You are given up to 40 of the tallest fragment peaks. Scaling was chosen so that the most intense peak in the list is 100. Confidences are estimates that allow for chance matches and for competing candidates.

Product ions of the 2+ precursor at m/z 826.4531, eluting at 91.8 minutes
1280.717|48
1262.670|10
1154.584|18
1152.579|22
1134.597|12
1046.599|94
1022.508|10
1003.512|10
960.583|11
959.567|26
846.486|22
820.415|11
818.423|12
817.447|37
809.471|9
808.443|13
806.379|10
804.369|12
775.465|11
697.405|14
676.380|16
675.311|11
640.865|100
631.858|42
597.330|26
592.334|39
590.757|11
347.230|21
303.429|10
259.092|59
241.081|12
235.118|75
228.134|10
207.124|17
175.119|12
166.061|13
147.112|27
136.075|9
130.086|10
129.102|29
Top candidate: EEIPHSIAVSIESIK [very strong, 99%]
Modifications: none; Molecular formula: C73H122N18O25; Theoretical neutral mass: 1650.8829 Da; Precursor error: +5.3 ppm; Explained intensity: 74%; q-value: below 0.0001; Observed mass: 1650.892 Da; Order taken from the database: S10-E12, S13-I14
Identified fragments: y1-H2O 129.102 | y1-NH3 130.086 | y1 147.112 | internal-PH-CO 207.124 | internal-PH 235.118 | b2-H2O 241.081 | b2 259.092 | y3 347.230 | y11 2+ 592.334 | y12-H2O 2+ 631.858 | y12 2+ 640.865 | b6-H2O 675.311 | y6 676.380 | y13 2+ 697.405 | y7 775.465 | p-H2O 2+ 817.447 | y8 846.486 | y9 959.567 | y10 1046.599 | y12 1280.717

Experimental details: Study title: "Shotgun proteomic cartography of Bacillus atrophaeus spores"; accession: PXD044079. Sample from Bacillus atrophaeus ATCC 9372. Sample details: strain: ATCC 9372; material: spores; extract: SDS-PAGE single band, trypsin digest. The enzyme used for digestion was trypsin. The mass spectrometer used for acquisition was Q Exactive HF.